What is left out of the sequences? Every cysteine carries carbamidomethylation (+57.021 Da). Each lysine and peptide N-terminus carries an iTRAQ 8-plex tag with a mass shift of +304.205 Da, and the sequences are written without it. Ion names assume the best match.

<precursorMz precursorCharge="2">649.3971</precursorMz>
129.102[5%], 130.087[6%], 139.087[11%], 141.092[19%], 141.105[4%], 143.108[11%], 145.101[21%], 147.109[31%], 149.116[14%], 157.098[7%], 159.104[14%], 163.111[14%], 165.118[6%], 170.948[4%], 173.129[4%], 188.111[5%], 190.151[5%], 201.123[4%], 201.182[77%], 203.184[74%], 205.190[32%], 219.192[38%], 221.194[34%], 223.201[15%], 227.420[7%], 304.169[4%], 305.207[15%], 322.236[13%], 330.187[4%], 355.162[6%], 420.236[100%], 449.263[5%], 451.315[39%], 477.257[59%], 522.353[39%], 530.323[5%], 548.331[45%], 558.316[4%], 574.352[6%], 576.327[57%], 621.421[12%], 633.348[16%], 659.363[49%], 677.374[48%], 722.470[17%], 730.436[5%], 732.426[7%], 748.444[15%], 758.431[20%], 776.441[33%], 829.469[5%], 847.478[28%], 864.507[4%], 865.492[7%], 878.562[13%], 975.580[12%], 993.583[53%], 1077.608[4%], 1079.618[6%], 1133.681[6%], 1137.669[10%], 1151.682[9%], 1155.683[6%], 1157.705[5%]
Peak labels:
| m/z | ion |
|---|---|
| 451.32 | y1 |
| 522.35 | y2 |
| 621.42 | y3 |
| 722.47 | y4 |
| 878.56 | y6 |
| 420.24 | b1 |
| 477.26 | b2 |
| 576.33 | b3 |
| 677.37 | b4 |
| 776.44 | b5 |
| 847.48 | b6 |
| 558.32 | b3-H2O |
| 659.36 | b4-H2O |
| 758.43 | b5-H2O |
| 829.47 | b6-H2O |
| 449.26 | a2 |
| 548.33 | a3 |
| 748.44 | a5 |
| 129.10 | int. GV-CO |
| 157.10 | int. GV |
| 173.13 | int. VT-CO |
| 201.12 | int. VT |
First choice: DGVTVAK
Confidence: very strong
Competing matches: none close
Calculated monoisotopic mass: 1296.7863 Da
Precursor mass error: -5.1 ppm
Bonds covered: 6 of 6
Measured neutral mass: 1296.780 Da
Residues whose order the peaks leave open: none

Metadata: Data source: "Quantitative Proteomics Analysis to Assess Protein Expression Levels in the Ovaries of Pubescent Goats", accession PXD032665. Organism: Capra hircus. Sample conditions: strain: Anhui white goat; material: ovary; itraq mix: prepubertal and pubertal ovaries. The enzyme used for digestion was trypsin. Instrument: Q Exactive HF.